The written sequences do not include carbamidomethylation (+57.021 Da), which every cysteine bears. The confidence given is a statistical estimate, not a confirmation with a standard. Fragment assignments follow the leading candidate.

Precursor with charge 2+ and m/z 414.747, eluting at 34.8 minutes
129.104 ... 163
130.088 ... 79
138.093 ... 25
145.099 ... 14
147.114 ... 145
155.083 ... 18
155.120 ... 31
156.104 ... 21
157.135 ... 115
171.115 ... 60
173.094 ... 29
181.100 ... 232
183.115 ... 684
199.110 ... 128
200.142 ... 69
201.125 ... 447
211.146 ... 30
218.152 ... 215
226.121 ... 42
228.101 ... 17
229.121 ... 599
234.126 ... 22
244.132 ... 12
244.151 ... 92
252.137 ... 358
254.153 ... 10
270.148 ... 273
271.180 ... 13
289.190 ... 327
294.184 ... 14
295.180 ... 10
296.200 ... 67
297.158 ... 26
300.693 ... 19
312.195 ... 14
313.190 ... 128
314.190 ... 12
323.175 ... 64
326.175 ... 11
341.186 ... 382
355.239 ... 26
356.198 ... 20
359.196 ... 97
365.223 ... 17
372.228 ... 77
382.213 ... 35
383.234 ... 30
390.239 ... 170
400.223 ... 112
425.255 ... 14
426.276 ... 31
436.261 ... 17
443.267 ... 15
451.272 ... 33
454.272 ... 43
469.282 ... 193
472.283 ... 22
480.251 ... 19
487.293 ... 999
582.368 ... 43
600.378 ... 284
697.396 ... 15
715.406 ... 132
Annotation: y1 147.114, y2 218.152, y3 289.190, y4 390.239, y5 487.293, y5²⁺ 244.151, y6 600.378, y6²⁺ 300.693, y7 715.406, b2 229.121, y1-H2O 129.104, y1-NH3 130.088, y2-H2O 200.142, y3-H2O 271.180, y4-H2O 372.228, y5-H2O 469.282, y6-H2O 582.368, y7-H2O 697.396, a2 201.125, int(TA-CO) 145.099, int(TA-H2O) 155.083, int(PT-CO) 171.115, int(TA) 173.094, int(PT-H2O) 181.100, int(PT) 199.110, int(IP) 211.146, int(TAA-H2O) 226.121, int(TAA) 244.132, int(PTA-H2O) 252.137, int(PTA) 270.148, int(IPT-H2O) 294.184, int(IPT) 312.195, int(DIP) 326.175, int(PTAA) 341.186, int(IPTA) 383.234
Call: LDIPTAAK
Posterior probability: 99%
Calculated mass: 827.4753 Da
Intensity explained: 77%
Cleavages seen: 7 of 7
Protein's organism: Homo sapiens
Measured neutral mass: 827.479 Da

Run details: The biological source of the sample is Homo sapiens. Protease used: trypsin. These are HCD spectra.